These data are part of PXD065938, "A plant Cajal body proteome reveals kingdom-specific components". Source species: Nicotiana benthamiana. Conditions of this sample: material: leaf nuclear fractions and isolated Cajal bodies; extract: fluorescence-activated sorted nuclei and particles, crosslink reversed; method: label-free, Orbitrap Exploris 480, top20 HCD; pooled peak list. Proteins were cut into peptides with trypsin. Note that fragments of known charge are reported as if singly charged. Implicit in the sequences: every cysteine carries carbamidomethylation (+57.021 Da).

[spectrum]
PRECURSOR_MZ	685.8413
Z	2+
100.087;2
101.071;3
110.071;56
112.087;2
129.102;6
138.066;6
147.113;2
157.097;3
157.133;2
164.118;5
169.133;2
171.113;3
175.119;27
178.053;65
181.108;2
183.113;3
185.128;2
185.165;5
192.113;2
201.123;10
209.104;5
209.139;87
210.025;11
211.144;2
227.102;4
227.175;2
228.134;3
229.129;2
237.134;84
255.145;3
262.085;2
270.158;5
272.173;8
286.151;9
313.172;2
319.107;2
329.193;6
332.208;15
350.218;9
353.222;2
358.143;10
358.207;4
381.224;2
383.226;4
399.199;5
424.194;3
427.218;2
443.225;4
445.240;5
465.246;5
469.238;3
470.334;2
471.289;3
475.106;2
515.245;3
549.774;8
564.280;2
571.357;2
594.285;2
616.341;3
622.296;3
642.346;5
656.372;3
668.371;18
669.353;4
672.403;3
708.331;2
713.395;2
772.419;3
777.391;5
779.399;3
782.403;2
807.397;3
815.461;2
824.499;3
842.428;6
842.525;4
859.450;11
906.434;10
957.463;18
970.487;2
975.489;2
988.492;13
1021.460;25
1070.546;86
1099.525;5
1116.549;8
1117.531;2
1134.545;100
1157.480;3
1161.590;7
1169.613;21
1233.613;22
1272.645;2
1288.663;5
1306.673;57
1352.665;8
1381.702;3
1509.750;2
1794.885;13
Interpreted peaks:
mz,ion
175.119,y1
564.280,y4
777.391,y6
906.434,y7
1021.460,y8
1134.545,y9
1233.613,y10
237.134,b2
350.218,b3
465.246,b4
594.285,b5
708.331,b6
807.397,b7
286.151,y2-H2O
713.395,y6-CH4SO
957.463,y8-CH4SO
1070.546,y9-CH4SO
1169.613,y10-CH4SO
332.208,b3-H2O
209.139,a2
779.399,a7
110.071,imm(H)
112.087,imm(R-NH3)
Candidates, best first:
#1 HVIDENVM(ox)LER - 99%
Calculated mass: 1369.6660 Da; Mass error: +1.5 ppm; Share of listed intensity explained: 57%; Bond coverage: 8 of 10; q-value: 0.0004